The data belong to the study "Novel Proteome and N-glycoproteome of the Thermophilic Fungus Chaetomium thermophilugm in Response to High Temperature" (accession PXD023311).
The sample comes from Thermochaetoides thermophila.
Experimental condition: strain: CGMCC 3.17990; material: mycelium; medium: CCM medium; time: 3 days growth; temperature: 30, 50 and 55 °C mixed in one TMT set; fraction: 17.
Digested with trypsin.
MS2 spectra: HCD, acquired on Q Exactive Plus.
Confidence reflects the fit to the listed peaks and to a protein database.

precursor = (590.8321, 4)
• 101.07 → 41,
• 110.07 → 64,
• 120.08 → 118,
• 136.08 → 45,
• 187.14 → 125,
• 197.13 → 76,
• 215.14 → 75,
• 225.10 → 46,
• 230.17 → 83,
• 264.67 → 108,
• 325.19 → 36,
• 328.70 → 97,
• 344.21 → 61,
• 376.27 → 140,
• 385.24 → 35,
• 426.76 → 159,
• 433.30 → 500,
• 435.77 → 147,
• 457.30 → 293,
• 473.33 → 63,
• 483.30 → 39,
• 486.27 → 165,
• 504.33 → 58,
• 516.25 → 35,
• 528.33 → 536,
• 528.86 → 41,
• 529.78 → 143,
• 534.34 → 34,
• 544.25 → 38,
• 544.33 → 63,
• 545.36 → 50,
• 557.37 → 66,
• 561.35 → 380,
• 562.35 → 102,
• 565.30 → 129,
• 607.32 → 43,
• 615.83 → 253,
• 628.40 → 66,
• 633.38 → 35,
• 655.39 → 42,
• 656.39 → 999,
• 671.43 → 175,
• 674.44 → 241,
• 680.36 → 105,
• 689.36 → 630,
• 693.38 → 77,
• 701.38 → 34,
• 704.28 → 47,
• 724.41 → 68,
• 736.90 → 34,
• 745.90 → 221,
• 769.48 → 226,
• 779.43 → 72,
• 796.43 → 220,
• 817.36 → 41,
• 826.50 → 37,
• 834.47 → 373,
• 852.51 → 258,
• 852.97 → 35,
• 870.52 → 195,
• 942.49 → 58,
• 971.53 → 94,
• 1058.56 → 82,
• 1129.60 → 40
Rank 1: [TMT6plex]-NLAQITIFTASHC[Carbamidomethyl]LQGK[TMT6plex]
ID confidence: 0.99
Bond coverage: 16 of 16 | Precursor neutral mass: 2359.299 Da | Residues the ladder does not order: none
What each peak is:
• 101.07 → 41 imm(Q),
• 110.07 → 64 imm(H),
• 120.08 → 118 imm(F),
• 136.08 → 45 unknown,
• 187.14 → 125 internal-IT-CO,
• 197.13 → 76 internal-IT-H2O,
• 215.14 → 75 internal-IT,
• 225.10 → 46 internal-SH,
• 230.17 → 83 tag ion,
• 264.67 → 108 unknown,
• 325.19 → 36 unknown,
• 328.70 → 97 unknown,
• 344.21 → 61 b1,
• 376.27 → 140 y1,
• 385.24 → 35 unknown,
• 426.76 → 159 unknown,
• 433.30 → 500 y2,
• 435.77 → 147 unknown,
• 457.30 → 293 b2,
• 473.33 → 63 unknown,
• 483.30 → 39 unknown,
• 486.27 → 165 y6^2+,
• 504.33 → 58 unknown,
• 516.25 → 35 unknown,
• 528.33 → 536 b3,
• 528.86 → 41 unknown,
• 529.78 → 143 y7^2+,
• 534.34 → 34 unknown,
• 544.25 → 38 unknown,
• 544.33 → 63 y3-NH3,
• 545.36 → 50 unknown,
• 557.37 → 66 unknown,
• 561.35 → 380 y3,
• 562.35 → 102 unknown,
• 565.30 → 129 y8^2+,
• 607.32 → 43 y9-NH3^2+,
• 615.83 → 253 y9^2+,
• 628.40 → 66 a4,
• 633.38 → 35 unknown,
• 655.39 → 42 unknown,
• 656.39 → 999 b4,
• 671.43 → 175 unknown,
• 674.44 → 241 y4,
• 680.36 → 105 y10-H2O^2+,
• 689.36 → 630 y10^2+,
• 693.38 → 77 unknown,
• 701.38 → 34 unknown,
• 704.28 → 47 unknown,
• 724.41 → 68 unknown,
• 736.90 → 34 y11-H2O^2+,
• 745.90 → 221 y11^2+,
• 769.48 → 226 b5,
• 779.43 → 72 unknown,
• 796.43 → 220 y12^2+,
• 817.36 → 41 unknown,
• 826.50 → 37 unknown,
• 834.47 → 373 y5,
• 852.51 → 258 b6-H2O,
• 852.97 → 35 y13^2+,
• 870.52 → 195 b6,
• 942.49 → 58 unknown,
• 971.53 → 94 y6,
• 1058.56 → 82 y7,
• 1129.60 → 40 y8